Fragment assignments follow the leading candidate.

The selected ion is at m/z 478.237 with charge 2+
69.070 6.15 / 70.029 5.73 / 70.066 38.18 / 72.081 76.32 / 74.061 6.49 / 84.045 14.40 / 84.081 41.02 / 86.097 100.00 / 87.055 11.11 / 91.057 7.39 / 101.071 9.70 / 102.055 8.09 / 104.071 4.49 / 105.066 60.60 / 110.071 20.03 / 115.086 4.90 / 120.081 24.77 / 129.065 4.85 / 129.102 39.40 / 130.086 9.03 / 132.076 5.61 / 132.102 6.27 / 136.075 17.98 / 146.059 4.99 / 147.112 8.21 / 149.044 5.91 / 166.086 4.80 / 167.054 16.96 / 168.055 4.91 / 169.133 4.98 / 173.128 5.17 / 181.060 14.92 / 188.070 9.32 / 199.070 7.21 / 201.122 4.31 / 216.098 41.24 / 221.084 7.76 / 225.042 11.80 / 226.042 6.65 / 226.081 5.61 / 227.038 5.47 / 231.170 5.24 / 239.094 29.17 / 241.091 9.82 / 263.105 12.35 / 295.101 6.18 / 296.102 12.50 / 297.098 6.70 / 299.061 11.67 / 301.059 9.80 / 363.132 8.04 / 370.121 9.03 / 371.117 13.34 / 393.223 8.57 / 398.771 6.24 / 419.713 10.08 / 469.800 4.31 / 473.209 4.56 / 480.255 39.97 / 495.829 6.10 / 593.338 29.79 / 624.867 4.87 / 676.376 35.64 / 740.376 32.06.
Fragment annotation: 84.045 -> immonium Q-NH3, 86.097 -> immonium L/I, 101.071 -> immonium Q, 120.081 -> immonium F, 166.086 -> y1, 199.070 -> b2-NH3, 216.098 -> b2, 363.132 -> b3, 393.223 -> y3, 480.255 -> y4, 593.338 -> y5, 676.376 -> y6-CH4SO, 740.376 -> y6
Top candidate: SQM(+15.99)LSARF (almost certain, 99%)
Modified residues: oxidation on M3
Molecular formula: C40H66N12O13S
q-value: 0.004
Source protein: Protein transport protein Sec61 subunit alpha isoform 1 (SEC61A1, P61619)
Protein positions: 305-312
Species: Homo sapiens
Observed mass: 954.459 Da
Order not shown by the fragments: S1-Q2, A6-R7

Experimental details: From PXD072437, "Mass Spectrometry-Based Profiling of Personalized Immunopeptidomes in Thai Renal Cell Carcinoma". The sample under study is from Homo sapiens. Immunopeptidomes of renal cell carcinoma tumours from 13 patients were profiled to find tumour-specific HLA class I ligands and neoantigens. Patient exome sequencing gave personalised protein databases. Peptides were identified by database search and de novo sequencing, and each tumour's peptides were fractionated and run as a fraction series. Conditions of this sample: material: kidney tumour tissue; clinical group: renal cell carcinoma; extract: HLA class I immunopeptides (W6/32 immunoprecipitation); fraction: 3. Protease digestion: not performed. Spectra from Q Exactive HF.